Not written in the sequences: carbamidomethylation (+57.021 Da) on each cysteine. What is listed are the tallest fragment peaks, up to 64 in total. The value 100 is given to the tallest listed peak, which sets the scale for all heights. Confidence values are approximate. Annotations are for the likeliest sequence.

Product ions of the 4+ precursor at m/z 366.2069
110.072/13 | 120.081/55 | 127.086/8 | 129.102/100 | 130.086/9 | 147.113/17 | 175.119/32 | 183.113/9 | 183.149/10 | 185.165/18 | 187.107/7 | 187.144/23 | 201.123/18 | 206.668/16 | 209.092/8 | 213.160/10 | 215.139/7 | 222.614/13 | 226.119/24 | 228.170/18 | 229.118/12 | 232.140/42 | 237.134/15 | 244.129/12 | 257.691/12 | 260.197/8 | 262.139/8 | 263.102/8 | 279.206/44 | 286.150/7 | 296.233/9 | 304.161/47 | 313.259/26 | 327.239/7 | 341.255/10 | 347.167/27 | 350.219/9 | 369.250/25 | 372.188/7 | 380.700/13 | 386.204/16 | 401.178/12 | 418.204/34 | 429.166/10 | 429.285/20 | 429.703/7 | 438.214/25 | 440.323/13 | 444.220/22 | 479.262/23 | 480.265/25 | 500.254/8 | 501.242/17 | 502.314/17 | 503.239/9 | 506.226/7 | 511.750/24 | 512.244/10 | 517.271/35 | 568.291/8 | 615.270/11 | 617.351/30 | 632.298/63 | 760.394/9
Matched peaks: y(5) (632.30); immonium F (120.08); y(2) (304.16); y(4) (517.27); y(3) (418.20); y(1) (175.12); y(7)++ (438.21); y(8)++ (511.75); b(2) (228.17); b(4) (440.32); y(6)++ (380.70); y(3)-NH3 (401.18); y(5)-NH3 (615.27); int. KVL (341.26); y(8)-NH3++ (503.24); y(6) (760.39); y(9)++ (568.29); y(2)-H2O (286.15); b(3) (327.24); y(6)-NH3++ (372.19); int. FDKD (506.23); y(7)-NH3++ (429.70)
Top candidate: VKVLFDKDVNER
Confidence: near certain
Elemental formula: C65H108N18O20; Bond coverage: 10 of 11

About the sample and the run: In terms of species, the sample is from Homo sapiens. The proteins were cleaved with trypsin. Peptides were fragmented with HCD.